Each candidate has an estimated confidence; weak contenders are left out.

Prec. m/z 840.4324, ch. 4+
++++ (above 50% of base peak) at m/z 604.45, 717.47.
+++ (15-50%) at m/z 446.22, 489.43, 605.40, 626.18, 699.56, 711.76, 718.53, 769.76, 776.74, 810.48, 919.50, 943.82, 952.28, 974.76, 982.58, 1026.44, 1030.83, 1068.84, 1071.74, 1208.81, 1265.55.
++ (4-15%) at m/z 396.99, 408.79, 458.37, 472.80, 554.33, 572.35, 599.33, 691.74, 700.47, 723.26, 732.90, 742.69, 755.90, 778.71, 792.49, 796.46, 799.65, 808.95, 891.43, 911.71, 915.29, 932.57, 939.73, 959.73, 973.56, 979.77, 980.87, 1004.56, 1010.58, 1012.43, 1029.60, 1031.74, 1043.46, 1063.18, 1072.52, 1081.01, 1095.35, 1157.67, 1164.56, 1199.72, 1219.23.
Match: LKNVDKEFYLFPTVFDENESLLLDDNIK - 90%
PTMs: none
Bonds covered: 9 of 27
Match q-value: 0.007
Observed mass: 3357.700 Da
Order not fixed by the main ion series: L1-F8, Y9-L10, F11-E19, D25-I27
Assignments:
- 489.43: y(4)
- 604.45: y(5)
- 717.47: y(6)
- 943.82: y(8)
- 1030.83: y(9)
- 974.76: b(8)
- 626.18: b(10)++
- 1208.81: b(20)++
- 1265.55: b(21)++
- 919.50: b(23)+++
- 1071.74: b(27)+++
- 699.56: b(11)++ or y(6)-H2O
- 605.40: y(5) iso1
- 718.53: y(6) iso1
- 1031.74: y(9) iso1

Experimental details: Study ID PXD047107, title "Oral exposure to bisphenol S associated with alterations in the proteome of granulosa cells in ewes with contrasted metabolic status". The sample analysed here came from Ovis aries. The study examines how chronic oral bisphenol S exposure (0 or 50 µg/kg/day) affects the granulosa cell proteome of ewes on restricted or well-fed diets, in a 2x2 design with 4 pooled biological replicates per group. Sample conditions: strain: Ile-de-France; material: granulosa cells from preovulatory follicles; fraction: gel band 1. Cleaved with trypsin. The measurements were made on LTQ Orbitrap Velos. Low-resolution MS/MS; allow 0.5 m/z on fragment masses.